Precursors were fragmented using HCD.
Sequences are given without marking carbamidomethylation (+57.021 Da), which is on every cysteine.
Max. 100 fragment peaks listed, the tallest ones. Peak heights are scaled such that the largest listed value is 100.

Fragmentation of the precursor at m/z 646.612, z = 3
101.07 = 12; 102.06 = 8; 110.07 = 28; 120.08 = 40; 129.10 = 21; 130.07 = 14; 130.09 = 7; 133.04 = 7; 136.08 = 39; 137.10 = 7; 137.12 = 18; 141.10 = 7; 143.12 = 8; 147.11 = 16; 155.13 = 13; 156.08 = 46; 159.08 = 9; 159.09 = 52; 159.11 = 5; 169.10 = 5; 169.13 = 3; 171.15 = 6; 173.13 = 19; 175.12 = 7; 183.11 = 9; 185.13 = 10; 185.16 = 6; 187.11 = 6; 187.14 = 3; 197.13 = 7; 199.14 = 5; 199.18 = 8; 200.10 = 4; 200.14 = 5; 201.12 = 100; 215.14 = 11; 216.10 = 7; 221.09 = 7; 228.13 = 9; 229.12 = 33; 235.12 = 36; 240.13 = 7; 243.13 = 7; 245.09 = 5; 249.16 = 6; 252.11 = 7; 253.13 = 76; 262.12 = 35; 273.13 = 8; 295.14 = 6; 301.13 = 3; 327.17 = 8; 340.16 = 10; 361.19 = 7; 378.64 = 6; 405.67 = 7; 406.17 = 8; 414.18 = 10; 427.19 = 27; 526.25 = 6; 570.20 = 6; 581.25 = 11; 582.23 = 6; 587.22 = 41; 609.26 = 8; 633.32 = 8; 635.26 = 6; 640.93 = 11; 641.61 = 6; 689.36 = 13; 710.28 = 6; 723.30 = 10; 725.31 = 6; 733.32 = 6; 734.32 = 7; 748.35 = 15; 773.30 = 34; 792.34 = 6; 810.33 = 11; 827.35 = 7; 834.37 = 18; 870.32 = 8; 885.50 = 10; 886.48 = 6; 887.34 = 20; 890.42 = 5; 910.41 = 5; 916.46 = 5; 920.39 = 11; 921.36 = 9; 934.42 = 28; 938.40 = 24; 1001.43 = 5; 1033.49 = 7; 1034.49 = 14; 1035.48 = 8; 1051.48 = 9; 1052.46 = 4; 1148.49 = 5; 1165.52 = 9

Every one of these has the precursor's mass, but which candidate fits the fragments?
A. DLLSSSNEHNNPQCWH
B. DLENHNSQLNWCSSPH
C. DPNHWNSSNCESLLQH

DLENHNSQLNWCSSPH, option B. How many b and y ions does each candidate match? 2 for A, 16 for B and 1 for C.

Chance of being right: 0.99
Peak annotations: 101.07 -> Imm-Q; 102.06 -> Imm-E; 110.07 -> Imm-H; 133.04 -> Imm-C(cam); 156.08 -> y1; 159.09 -> Imm-W; 200.14 -> internal-LN-CO; 201.12 -> a2; 215.14 -> internal-LE-CO; 216.10 -> internal-SQ; 228.13 -> internal-LN; 229.12 -> b2; 235.12 -> y2-H2O; 243.13 -> internal-LE; 252.11 -> internal-NH; 253.13 -> y2; 273.13 -> internal-NW-CO; 301.13 -> internal-NW; 340.16 -> y3; 405.67 -> b7++; 427.19 -> y4; 526.25 -> b9++; 587.22 -> y5; 609.26 -> b5; 723.30 -> b6; 773.30 -> y6; 810.33 -> b7; 870.32 -> y7-NH3; 887.34 -> y7; 920.39 -> b8-H2O; 921.36 -> b8-NH3; 938.40 -> b8; 1051.48 -> b9; 1148.49 -> b10-NH3; 1165.52 -> b10